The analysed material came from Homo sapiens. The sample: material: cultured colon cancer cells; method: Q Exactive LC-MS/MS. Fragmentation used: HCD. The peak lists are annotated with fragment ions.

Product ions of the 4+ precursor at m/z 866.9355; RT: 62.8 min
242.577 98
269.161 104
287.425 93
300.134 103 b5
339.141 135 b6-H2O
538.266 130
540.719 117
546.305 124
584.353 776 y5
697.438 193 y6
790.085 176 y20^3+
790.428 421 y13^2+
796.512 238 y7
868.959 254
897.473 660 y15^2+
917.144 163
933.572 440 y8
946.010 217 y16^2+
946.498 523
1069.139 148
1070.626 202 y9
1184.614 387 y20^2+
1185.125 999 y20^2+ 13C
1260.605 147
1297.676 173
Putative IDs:
1. AGGGGGPTYGPPQPWGHPDVHIMQHHVLPIQAR - probable
Modified residues: none
Precursor error: +0.6 ppm
Cleavages seen: 10 of 32
Protein match: Serrate RNA effector molecule homolog (SRRT, Q9BXP5)
Taxon: Homo sapiens
Order taken from the database: A1-G5, G6-Q13, P14-H17, D19-V20, H21-Q24, P29-R33